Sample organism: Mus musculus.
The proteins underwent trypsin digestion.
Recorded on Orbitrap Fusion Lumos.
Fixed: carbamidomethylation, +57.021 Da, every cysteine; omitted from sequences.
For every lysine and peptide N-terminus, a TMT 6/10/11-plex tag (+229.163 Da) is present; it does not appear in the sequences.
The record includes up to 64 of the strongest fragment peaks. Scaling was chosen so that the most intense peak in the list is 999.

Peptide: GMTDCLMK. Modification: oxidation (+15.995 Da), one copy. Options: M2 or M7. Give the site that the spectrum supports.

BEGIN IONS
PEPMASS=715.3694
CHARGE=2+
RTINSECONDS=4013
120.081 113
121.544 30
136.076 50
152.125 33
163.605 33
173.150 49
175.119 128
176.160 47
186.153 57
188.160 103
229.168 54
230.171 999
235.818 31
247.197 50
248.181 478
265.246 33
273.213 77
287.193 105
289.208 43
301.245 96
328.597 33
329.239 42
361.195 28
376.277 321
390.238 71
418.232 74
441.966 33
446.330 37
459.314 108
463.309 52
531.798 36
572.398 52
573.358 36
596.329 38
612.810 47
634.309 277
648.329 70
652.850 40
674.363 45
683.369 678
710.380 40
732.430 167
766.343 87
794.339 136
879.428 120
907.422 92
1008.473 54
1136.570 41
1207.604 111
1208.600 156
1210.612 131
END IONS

The evidence from b4 at 634.309, b5 at 794.339 and b6 at 907.422 fits M7 and not M2. Result: site M7, GMTDCLM[+15.9949]K.

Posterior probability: 0.99
Fragment matches: 230.17 [intact tag], 683.37 [prec-64^2+], 376.28 [y1], 634.31 [b4], 732.43 [y4-64], 794.34 [b5], 879.43 [a6], 459.31 [y2-64], 287.19 [b1], 907.42 [b6], 766.34 [a5], 418.23 [b2], 390.24 [a2], 572.40 [y3-64]